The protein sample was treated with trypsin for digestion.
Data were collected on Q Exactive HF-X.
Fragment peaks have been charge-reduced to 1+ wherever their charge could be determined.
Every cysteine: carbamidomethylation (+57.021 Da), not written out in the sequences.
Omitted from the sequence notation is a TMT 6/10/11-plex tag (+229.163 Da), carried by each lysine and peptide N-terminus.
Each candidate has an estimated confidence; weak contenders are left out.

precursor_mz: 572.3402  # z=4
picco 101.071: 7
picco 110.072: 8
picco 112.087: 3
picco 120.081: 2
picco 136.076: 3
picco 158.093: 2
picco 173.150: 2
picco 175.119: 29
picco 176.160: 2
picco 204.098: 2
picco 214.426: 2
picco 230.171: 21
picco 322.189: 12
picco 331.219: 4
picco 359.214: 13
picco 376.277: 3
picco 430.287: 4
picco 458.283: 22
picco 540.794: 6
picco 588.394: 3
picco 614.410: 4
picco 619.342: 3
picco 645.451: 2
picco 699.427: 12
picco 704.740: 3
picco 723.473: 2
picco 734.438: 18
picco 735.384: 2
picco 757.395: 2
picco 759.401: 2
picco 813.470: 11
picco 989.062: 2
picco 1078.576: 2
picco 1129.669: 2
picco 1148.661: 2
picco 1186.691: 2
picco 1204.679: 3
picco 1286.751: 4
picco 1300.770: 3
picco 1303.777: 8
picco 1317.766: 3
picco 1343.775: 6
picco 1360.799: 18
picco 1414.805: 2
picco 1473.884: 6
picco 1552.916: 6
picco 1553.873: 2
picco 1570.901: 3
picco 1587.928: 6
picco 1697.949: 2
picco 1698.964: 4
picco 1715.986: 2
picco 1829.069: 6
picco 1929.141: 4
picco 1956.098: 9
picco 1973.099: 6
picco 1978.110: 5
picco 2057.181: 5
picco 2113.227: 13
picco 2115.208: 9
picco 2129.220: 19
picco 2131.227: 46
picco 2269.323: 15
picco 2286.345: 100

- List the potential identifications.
  EVLQNLGPKDKSDR
Certainty: firm, 99%

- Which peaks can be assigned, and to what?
  imm. Q = 101.071 | imm. R-NH3 = 112.087 | y1-NH3 = 158.093 | y1 = 175.119 | cleaved tag = 230.171 | a1 = 331.219 | b1 = 359.214 | a2 = 430.287 | b2 = 458.283 | b4 = 699.427 | y4 = 734.438 | b5 = 813.470 | PKDKSD internal = 1129.669 | y7-NH3 = 1286.751 | y7 = 1303.777 | y8-NH3 = 1343.775 | y8 = 1360.799 | y9 = 1473.884 | b10 = 1552.916 | y10-NH3 = 1570.901 | y10 = 1587.928 | y11-NH3 = 1698.964 | y11 = 1715.986 | y12 = 1829.069 | precursor = 2286.345

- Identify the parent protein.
  Isoform LCRMP-4 of Dihydropyrimidinase-related protein 3 (DPYSL3, Q14195-2), residues 117 to 130.